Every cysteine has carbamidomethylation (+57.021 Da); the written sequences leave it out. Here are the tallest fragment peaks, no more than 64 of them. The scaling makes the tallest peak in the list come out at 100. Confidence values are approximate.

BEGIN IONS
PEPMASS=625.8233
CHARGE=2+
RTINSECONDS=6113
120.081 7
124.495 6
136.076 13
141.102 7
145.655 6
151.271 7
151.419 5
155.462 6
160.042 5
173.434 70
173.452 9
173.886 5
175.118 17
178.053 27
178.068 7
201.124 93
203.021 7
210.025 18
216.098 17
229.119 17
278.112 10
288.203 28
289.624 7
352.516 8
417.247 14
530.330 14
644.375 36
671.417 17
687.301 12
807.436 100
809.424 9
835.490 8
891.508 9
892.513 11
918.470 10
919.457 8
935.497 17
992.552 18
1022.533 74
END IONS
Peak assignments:
175.118: y1 +R
288.203: y2 +I
417.247: y3 +E
530.330: y4 +L
644.375: y5 +N
807.436: y6 +Y
935.497: y7 +Q
1022.533: y8 +S
229.119: b2 +DI
918.470: y7-NH3
201.124: a2
216.098: internal SQ
278.112: internal YN
136.076: imm(Y)
Candidate: DISQYNLEIR
Match confidence: 0.99
PTMs: none
Calculated mass: 1249.6303 Da
Error: +1.4 ppm
Bonds covered: 8 of 9
From protein: Coiled-coil domain-containing protein 63 (Ccdc63, Q8CDV6)

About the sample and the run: The origin of the sample is Mus musculus. Experimental condition: material: testis lysate; treatment: SLX/SLXL1 antibody immunoprecipitation. The protein sample was treated with trypsin for digestion. Fragment ions were generated by HCD.